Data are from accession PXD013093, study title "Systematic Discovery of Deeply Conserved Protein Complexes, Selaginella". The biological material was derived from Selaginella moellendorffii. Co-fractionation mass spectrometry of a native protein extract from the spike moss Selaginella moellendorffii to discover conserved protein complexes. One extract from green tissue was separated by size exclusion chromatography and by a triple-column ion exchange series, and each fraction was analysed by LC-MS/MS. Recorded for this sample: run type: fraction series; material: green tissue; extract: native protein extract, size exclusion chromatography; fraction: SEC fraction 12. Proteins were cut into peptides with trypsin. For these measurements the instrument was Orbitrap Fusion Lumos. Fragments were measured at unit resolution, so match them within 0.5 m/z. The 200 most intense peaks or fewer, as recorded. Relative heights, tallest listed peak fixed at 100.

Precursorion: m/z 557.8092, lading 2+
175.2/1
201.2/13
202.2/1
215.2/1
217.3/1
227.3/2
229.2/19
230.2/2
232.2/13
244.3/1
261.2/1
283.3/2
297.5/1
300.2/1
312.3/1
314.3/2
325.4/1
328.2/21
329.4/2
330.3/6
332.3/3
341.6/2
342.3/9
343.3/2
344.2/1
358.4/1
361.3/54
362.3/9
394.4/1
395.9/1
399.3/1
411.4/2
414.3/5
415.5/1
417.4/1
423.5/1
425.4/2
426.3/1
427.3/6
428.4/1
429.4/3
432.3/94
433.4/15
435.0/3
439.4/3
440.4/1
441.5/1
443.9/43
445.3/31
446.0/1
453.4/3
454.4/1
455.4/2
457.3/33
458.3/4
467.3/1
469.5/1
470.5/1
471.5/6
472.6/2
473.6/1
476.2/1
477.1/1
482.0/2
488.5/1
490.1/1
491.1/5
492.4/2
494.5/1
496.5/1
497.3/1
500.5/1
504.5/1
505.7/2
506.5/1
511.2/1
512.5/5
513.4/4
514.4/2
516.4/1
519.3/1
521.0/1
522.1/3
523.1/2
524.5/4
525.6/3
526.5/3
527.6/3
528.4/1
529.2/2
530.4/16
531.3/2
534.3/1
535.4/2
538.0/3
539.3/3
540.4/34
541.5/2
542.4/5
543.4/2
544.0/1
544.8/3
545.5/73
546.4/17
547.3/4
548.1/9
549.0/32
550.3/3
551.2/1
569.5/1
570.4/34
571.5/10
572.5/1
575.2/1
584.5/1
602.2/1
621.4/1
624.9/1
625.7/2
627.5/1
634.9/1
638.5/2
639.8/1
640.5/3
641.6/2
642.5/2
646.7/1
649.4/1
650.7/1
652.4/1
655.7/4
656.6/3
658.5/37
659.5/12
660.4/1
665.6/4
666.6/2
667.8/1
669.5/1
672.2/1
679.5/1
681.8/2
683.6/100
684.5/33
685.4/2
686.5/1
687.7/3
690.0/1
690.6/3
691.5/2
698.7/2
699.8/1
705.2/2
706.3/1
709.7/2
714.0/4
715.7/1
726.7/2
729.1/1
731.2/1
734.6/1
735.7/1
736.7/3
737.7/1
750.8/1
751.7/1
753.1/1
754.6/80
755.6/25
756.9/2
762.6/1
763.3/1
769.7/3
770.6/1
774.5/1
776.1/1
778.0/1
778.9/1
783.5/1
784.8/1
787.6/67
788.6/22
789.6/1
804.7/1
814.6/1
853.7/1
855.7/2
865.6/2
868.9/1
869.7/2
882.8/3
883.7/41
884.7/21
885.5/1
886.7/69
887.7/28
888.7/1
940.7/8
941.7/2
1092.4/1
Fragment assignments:
  232.2 y2 +GR
  361.3 y3 +E
  432.3 y4 +A
  545.5 y5 +I
  658.5 y6 +L
  787.6 y7 +E
  886.7 y8 +V
  443.9 y8(2+)
  229.2 b2 +DI
  328.2 b3 +V
  457.3 b4 +E
  570.4 b5 +L
  683.6 b6 +I
  754.6 b7 +A
  883.7 b8 +E
  940.7 b9 +G
  414.3 y4-H2O
  640.5 y6-H2O
  439.4 b4-H2O
  665.6 b6-H2O
  736.7 b7-H2O
  201.2 a2
  429.4 a4
  549.0 p-H2O(2+)
  362.3 y3 M+1
  415.5 y4-H2O M+1
  433.4 y4 M+1
  440.4 b4-H2O M+1
  458.3 b4 M+1
  546.4 y5 M+1
  571.5 b5 M+1
  659.5 y6 M+1
  666.6 b6-H2O M+1
  684.5 b6 M+1
  737.7 b7-H2O M+1
  755.6 b7 M+1
  788.6 y7 M+1
  884.7 b8 M+1
  887.7 y8 M+1
  941.7 b9 M+1
Suggested sequence: DIVELIAEGR
Est. probability: 0.99
Modified residues: none | Matched intensity: 75% | Order not shown by the fragments: D1-I2